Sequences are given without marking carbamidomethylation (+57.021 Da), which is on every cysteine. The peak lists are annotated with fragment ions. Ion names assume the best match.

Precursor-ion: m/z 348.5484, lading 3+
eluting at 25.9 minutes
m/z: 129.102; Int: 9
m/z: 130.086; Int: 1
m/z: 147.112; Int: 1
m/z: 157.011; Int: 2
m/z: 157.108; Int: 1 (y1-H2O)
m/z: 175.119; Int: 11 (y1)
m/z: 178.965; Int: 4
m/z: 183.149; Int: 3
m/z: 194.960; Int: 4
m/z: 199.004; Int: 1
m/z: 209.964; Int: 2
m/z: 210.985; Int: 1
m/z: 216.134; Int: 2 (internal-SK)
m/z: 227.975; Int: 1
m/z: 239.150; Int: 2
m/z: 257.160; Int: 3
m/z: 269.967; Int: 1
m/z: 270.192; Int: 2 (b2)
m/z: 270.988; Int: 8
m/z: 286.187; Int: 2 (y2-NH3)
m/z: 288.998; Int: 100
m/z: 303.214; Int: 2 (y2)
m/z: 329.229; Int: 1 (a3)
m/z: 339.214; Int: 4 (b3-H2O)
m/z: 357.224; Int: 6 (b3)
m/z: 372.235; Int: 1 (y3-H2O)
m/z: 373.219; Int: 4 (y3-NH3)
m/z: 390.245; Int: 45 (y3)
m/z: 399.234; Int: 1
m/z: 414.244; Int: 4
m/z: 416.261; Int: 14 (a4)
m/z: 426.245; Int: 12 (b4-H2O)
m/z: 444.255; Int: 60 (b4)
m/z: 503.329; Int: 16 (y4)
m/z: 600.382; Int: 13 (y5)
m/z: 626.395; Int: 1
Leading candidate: RLSSPISKR
Confidence: 99%
PTMs: none; Precursor mass error: -1.3 ppm; Protein match: BRCA1-associated RING domain protein 1 (BARD1, Q99728); Species: Homo sapiens; Stretches of unproven order: R1-L2

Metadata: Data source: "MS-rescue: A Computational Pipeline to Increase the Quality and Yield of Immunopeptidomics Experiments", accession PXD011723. Sample source (organism): Homo sapiens. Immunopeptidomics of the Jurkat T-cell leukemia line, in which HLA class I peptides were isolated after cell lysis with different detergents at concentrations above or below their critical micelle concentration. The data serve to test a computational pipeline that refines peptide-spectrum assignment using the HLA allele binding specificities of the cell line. The analysis was done without digesting the sample with a protease. The instrument in this experiment was Orbitrap Fusion Lumos.